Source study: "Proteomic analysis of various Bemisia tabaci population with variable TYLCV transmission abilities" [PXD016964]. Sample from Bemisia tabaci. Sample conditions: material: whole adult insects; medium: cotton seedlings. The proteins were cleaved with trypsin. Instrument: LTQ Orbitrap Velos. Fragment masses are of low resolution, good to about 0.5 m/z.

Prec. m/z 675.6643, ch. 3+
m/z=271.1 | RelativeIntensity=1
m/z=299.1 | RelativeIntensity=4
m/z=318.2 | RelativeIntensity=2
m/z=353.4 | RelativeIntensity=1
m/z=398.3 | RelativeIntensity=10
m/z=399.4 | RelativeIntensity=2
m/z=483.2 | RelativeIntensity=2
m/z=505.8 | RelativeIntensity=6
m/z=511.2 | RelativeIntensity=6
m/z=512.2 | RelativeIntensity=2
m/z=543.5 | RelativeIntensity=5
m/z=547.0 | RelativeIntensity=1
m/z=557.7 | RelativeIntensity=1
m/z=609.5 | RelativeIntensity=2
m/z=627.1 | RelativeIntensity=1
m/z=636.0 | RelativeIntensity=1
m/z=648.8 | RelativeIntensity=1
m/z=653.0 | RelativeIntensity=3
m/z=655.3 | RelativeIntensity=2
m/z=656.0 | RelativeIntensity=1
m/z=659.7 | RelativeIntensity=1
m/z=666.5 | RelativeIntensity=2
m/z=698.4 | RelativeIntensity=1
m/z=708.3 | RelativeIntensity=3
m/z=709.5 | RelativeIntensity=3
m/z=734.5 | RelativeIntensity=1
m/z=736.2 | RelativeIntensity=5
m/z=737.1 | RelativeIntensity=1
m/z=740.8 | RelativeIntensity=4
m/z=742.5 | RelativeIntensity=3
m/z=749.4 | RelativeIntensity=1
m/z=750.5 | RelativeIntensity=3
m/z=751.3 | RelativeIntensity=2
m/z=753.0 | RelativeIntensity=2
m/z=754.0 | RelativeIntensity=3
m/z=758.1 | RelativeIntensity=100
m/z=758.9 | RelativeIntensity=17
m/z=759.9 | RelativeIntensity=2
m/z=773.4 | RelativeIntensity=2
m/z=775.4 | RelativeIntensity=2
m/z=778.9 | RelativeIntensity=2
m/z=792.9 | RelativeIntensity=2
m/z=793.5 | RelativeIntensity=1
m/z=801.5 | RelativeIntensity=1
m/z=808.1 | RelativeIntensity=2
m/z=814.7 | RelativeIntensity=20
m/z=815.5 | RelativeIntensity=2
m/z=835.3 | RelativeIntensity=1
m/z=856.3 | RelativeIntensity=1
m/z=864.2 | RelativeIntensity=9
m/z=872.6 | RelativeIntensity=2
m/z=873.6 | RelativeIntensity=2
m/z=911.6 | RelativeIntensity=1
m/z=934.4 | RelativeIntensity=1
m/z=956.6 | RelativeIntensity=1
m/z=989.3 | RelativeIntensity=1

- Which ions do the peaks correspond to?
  [(653.0, "y(11)^2"), (709.5, "y(12)^2 +L"), (758.1, "y(13)^2 +P"), (505.8, "y(13)^3"), (814.7, "y(14)^2 +L"), (864.2, "y(15)^2 +V"), (299.1, "b(2) +C(mmts)C(mmts)"), (398.3, "b(3) +V"), (511.2, "b(4) +L"), (399.4, "b(3)+i"), (512.2, "b(4)+i")]

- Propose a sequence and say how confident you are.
  - C(mmts)C(mmts)VLPLSNNTDFKPLIR (confidence 0.99)

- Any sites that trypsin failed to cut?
  The peptide contains none.

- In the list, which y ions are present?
  y11, y12, y13, y14 and y15.

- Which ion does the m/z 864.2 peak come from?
  For m/z 864.2, the assignment is y(15)^2: the last 15 residues (VLPLSNNTDFKPLIR), charge 2+.

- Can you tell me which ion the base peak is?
  Ion: y(13)^2. m/z: 758.1. Corresponds to the last 13 residues (PLSNNTDFKPLIR), charge 2+.